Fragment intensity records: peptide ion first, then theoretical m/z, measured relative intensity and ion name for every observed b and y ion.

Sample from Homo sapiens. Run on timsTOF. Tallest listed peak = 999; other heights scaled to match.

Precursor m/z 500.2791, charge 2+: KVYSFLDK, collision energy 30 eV
871.456; 932 = y_7 | 853.445; 445 = b_7 | 772.388; 542 = y_6 | 738.419; 408 = b_6 | 625.334; 500 = b_5 | 609.324; 999 = y_5
375.224; 475 = y_3 | 262.140; 134 = y_2 | 228.171; 420 = b_2

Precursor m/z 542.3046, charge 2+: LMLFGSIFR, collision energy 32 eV
970.518; 637 = y_8 | 839.477; 326 = y_7 | 726.393; 999 = y_6 | 579.325; 382 = y_5 | 562.306; 56 = b_5 | 522.303; 382 = y_4
245.132; 469 = b_2

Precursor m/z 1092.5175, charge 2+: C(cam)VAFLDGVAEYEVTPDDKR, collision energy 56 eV
1593.739; 230 = y_14 | 1478.712; 504 = y_13 | 1322.622; 478 = y_11 | 1251.585; 230 = y_10 | 862.413; 435 = b_8 | 830.437; 606 = y_7
731.368; 444 = y_6 | 630.321; 162 = y_5 | 591.296; 734 = b_5 | 478.212; 504 = b_4 | 418.241; 239 = y_3 | 331.143; 999 = b_3
303.214; 188 = y_2 | 260.106; 478 = b_2

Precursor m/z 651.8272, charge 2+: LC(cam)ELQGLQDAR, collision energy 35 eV
1029.532; 433 = y_9 | 900.490; 166 = y_8 | 787.406; 999 = y_7 | 701.329; 608 = b_6 | 659.347; 158 = y_6 | 644.307; 849 = b_5
489.242; 566 = y_4 | 403.165; 575 = b_3

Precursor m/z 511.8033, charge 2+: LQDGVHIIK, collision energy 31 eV
909.515; 270 = y_8 | 876.494; 451 = b_8 | 781.457; 472 = y_7 | 763.410; 534 = b_7 | 666.430; 618 = y_6 | 650.326; 354 = b_6
510.340; 999 = y_4 | 414.198; 937 = b_4 | 373.281; 312 = y_3 | 357.177; 687 = b_3

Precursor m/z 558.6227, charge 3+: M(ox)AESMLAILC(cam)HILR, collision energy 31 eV
995.582; 731 = y_8 | 924.545; 490 = y_7 | 811.461; 999 = y_6 | 698.377; 731 = y_5 | 538.346; 796 = y_4 | 498.295; 712 = y_8^2+
401.287; 83 = y_3 | 349.692; 694 = y_5^2+ | 348.122; 925 = b_3 | 219.080; 379 = b_2

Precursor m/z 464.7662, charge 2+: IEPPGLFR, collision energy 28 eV
815.441; 126 = y_7 | 686.398; 999 = y_6 | 589.346; 791 = y_5 | 494.261; 14 = b_5 | 492.293; 153 = y_4 | 435.271; 54 = y_3
322.187; 90 = y_2

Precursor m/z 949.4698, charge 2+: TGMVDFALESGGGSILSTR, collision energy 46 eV
1247.659; 488 = y_13 | 1063.538; 666 = y_11 | 934.495; 583 = y_10 | 847.463; 321 = y_9 | 790.442; 999 = y_8 | 722.318; 559 = b_7
651.281; 606 = b_6 | 476.283; 738 = y_4

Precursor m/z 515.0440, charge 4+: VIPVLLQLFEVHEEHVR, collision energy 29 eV
1034.501; 449 = y_8 | 905.459; 296 = y_7 | 824.944; 354 = y_13^2+ | 806.390; 333 = y_6 | 669.331; 270 = y_5 | 647.831; 708 = y_10^2+
591.289; 999 = y_9^2+ | 540.289; 449 = y_4 | 522.365; 349 = b_5 | 517.754; 539 = y_8^2+ | 411.246; 619 = y_3 | 403.699; 396 = y_6^2+
274.187; 497 = y_2

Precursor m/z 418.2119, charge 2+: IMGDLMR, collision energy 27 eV
722.332; 919 = y_6 | 591.292; 999 = y_5 | 534.270; 195 = y_4 | 419.243; 538 = y_3 | 417.180; 372 = b_4 | 306.159; 318 = y_2

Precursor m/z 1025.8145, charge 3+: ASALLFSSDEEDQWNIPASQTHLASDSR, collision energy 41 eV
1423.665; 346 = y_25^2+ | 1367.123; 736 = y_24^2+ | 1310.581; 481 = y_23^2+ | 1269.618; 270 = y_12 | 1237.047; 804 = y_22^2+ | 1193.531; 278 = y_21^2+
1150.526; 308 = b_11 | 1150.015; 556 = y_20^2+ | 1092.501; 451 = y_19^2+ | 1021.484; 413 = b_10 | 963.459; 428 = y_17^2+ | 905.945; 421 = y_16^2+
886.438; 451 = y_8 | 777.414; 83 = b_8 | 748.876; 623 = y_14^2+ | 691.855; 699 = y_13^2+ | 690.382; 255 = b_7 | 635.313; 781 = y_12^2+
603.350; 804 = b_6 | 464.210; 383 = y_4 | 456.282; 999 = b_5 | 343.198; 548 = b_4 | 230.114; 496 = b_3